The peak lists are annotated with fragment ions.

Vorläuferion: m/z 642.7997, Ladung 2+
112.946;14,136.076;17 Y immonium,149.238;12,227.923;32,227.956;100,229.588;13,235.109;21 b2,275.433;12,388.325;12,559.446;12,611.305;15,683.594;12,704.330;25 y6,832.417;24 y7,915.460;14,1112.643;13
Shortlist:
#1 YAAM(ox)KEGNQEK [fairly confident, 90%]
Explained intensity: 25%; Backbone bonds with an ion: 3 of 10

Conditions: The study's record names Mus musculus and Heterocephalus glaber. The sample: extract: in-gel tryptic digest. The enzyme used for digestion was trypsin. Which instrument and fragmentation? Orbitrap Exploris 480 and HCD.